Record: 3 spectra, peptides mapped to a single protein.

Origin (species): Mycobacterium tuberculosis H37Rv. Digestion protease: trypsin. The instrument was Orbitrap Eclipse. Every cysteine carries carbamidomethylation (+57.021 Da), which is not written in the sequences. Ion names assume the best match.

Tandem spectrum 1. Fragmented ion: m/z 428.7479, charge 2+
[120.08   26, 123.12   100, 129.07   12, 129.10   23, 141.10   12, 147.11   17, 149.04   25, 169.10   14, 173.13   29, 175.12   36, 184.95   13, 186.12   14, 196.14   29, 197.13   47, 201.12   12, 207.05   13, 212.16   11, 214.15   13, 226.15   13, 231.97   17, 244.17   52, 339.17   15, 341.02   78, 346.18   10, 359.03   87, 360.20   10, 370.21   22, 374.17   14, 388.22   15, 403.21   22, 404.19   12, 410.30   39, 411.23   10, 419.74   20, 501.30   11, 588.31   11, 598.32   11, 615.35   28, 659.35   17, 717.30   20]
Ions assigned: y1-H2O at 129.10; y1 at 147.11; a2 at 214.15; y2-H2O at 226.15; y2 at 244.17; b3-NH3 at 339.17; y4-H2O at 370.21; y4 at 388.22; parent-H2O²⁺ at 419.74; y5 at 501.30; y6-NH3 at 598.32; y6 at 615.35
Ranking:
1. QINLGSPK | very high

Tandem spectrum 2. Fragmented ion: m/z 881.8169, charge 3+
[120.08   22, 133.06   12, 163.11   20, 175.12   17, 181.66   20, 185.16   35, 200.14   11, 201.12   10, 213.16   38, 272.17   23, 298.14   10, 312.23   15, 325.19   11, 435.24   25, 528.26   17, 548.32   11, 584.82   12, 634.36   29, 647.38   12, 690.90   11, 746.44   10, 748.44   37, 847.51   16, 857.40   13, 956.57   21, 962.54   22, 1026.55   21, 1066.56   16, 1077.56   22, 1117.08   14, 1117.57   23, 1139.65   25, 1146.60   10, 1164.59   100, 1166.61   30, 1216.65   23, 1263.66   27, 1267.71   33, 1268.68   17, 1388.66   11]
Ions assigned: y1 at 175.12; a2 at 185.16; int(VT) at 201.12; b2 at 213.16; y2 at 272.17; b3 at 312.23; y3 at 435.24; y4 at 548.32; b12²⁺ at 634.36; y5 at 647.38; b13²⁺ at 690.90; y6 at 748.44; y7 at 847.51; y8 at 962.54; b10 at 1026.55; y19²⁺ at 1066.56; y9 at 1077.56; y20²⁺ at 1117.08; y20²⁺ 13C at 1117.57; b11 at 1139.65; y10-H2O at 1146.60; y10 at 1164.59; y21²⁺ at 1166.61; y11 at 1263.66; b12 at 1267.71
Ranking:
1. VLVVTGDRDALQLVSDDVTVLYPR | very high

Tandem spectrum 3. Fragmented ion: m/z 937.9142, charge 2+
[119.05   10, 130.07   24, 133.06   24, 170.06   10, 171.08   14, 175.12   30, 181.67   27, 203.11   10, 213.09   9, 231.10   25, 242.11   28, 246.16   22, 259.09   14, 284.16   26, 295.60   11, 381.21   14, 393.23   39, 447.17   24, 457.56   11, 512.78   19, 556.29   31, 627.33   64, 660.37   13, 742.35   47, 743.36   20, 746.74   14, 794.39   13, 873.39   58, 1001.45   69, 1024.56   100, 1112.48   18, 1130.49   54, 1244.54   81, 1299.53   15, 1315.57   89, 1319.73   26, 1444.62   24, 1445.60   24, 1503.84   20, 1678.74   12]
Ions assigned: y1 at 175.12; int(TE-H2O) at 213.09; int(TE) at 231.10; y2 at 246.16; int(EE) at 259.09; b3-H2O at 284.16; y3 at 393.23; int(STEE) at 447.17; y4 at 556.29; y5 at 627.33; y6 at 742.35; y7 at 873.39; y8 at 1001.45; y9-H2O at 1112.48; y9 at 1130.49; y10 at 1244.54; y11 at 1315.57; y12 at 1444.62
Ranking:
1. ISTEEANEQMDAYFAR | very high

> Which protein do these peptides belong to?
DNA polymerase I (polA, P9WNU5).

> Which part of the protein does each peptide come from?
VLVVTGDRDALQLVSDDVTVLYPR (142-165), QINLGSPK (552-559), ISTEEANEQMDAYFAR (754-769).

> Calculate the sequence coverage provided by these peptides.
Sequence coverage: 48/904 residues, 5%.